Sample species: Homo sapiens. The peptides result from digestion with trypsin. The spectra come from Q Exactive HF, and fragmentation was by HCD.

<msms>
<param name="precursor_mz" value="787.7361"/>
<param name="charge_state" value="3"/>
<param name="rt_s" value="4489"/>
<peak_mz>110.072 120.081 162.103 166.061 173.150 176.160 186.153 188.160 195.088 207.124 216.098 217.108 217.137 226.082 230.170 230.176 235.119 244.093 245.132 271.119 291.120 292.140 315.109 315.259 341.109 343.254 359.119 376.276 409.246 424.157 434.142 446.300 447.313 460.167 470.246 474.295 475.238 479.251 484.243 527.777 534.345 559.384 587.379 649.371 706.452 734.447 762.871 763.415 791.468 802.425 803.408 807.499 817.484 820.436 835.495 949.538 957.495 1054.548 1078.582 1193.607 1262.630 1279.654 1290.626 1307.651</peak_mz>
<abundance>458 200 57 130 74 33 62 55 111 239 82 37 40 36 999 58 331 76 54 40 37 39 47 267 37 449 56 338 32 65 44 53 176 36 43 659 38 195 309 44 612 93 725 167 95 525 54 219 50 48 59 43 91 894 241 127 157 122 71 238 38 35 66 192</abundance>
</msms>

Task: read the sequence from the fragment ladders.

The neutral mass calculated from the precursor m/z 787.7361 and charge 3+ is 2360.186 Da.

Series: y; read from: C-terminus; start: water plus a proton (19.018):
y1 376.276: +357.258 = K(+229.16)
y2 447.313: +71.037 = A
y3 534.345: +87.032 = S
y4 649.371: +115.026 = D
y5 763.415: +114.044 = N
y6 820.436: +57.021 = G
y7 957.495: +137.059 = H
y8 1054.548: +97.053 = P
Final y -> MH+: 1306.65 = residues not identified by this step

b ions in order from the N-terminus, measured from a proton (1.007):
b1 343.254: +342.247 = L/I with the terminal +229.16
b2 474.295: +131.041 = M
b3 587.379: +113.084 = L/I
b4 734.447: +147.068 = F
b5 835.495: +101.048 = T
b6 949.538: +114.043 = N
b7 1078.582: +129.044 = E
b8 1193.607: +115.025 = D
b9 1307.651: +114.044 = N

We match the spectrum to [TMT6plex]-IMLFTNEDNPHGNDSAK[TMT6plex], calculated mass 2360.184 Da. Telling L from I takes more than these masses.

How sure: 0.99
Peaks accounted for: y1 376.276, y2 447.313, y3 534.345, y4 649.371, y5 763.415, y6 820.436, y7 957.495, y7^2 479.251, y8 1054.548, y8^2 527.777, b1 343.254, b2 474.295, b3 587.379, b4 734.447, b5 835.495, b6 949.538, b7 1078.582, b8 1193.607, b9 1307.651, y6-H2O 802.425, y6-NH3 803.408, y7-H2O^2 470.246, b5-H2O 817.484, b9-NH3 1290.626, b11-NH3^2 762.871, a1 315.259, a2 446.300, a3 559.384, a4 706.452, a5 807.499, a9 1279.654, internal HG 195.088, internal PH-CO 207.124, internal TN 216.098, internal ML-CO 217.137, internal NE-H2O 226.082, internal PH 235.119, internal NE 244.093, internal ML 245.132, internal PHG 292.140, internal NED-H2O 341.109, internal NED 359.119, internal HGND 424.157, internal TNED 460.167, immonium H 110.072, immonium F 120.081, tag ion 230.170